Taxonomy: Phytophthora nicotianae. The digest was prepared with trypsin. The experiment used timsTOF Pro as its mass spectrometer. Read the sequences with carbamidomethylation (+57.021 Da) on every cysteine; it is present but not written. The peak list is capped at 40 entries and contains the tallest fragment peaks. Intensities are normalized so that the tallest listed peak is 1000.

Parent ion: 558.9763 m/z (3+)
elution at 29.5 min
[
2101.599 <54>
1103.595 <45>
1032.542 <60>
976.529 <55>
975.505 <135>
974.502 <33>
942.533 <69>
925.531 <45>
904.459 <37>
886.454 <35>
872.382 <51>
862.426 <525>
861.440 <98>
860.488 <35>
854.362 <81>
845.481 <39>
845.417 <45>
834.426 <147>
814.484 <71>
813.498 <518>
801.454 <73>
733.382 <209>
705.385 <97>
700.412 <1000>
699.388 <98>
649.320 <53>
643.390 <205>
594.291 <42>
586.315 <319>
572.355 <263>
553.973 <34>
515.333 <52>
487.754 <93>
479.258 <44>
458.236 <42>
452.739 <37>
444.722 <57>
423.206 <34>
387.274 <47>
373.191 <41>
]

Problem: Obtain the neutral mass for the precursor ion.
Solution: 1673.907 Da [(m/z − 1.00728) × 3].

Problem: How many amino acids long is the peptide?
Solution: Number of residues: 15.

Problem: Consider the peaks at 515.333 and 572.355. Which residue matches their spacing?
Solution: The match is glycine (G): gap 57.022, residue mass 57.021.

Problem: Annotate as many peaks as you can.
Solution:
- 373.19: internal-PFQ
- 387.27: y3
- 423.21: b7-NH3++
- 479.26: b8-H2O++
- 515.33: y4
- 572.36: y5
- 586.32: b5
- 643.39: y6
- 700.41: y7
- 705.39: a6
- 733.38: b6
- 813.50: y8
- 834.43: a7
- 862.43: b7
- 942.53: y9
- 975.51: b8
- 1032.54: b9

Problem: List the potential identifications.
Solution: GRPFQFQ[Deamidated]LGAGQVIR
Probability correct: 98%

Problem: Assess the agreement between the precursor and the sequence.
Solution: m/z calculated: 558.9740. Resulting error: +4.1 ppm.